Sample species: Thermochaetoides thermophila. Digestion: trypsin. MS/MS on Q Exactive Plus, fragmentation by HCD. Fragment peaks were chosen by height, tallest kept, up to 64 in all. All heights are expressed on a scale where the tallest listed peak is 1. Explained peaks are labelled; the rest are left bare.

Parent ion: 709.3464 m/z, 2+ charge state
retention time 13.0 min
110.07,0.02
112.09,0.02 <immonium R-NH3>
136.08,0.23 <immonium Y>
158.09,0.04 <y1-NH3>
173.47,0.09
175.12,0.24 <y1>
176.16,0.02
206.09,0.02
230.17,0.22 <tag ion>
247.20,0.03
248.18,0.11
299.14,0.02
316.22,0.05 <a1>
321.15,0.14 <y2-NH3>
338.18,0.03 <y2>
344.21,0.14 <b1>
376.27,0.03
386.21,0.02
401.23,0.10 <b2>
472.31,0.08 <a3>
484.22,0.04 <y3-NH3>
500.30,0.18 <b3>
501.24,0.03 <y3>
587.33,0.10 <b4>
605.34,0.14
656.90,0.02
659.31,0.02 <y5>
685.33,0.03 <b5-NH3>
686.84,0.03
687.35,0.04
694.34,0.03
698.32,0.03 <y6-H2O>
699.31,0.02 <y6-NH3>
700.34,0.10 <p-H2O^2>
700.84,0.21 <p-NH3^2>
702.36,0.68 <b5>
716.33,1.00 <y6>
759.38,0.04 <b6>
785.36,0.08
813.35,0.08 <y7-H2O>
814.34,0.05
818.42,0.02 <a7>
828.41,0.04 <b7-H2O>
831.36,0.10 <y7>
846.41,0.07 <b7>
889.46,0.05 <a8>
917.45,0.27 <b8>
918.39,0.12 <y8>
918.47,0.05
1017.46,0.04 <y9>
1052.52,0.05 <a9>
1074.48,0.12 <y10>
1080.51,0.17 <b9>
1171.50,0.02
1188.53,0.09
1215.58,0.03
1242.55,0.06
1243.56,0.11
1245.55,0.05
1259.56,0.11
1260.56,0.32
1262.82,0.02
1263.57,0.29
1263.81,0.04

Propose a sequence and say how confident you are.
[TMT6plex]-NGVSN[Deamidated]GSAYYR (0.99)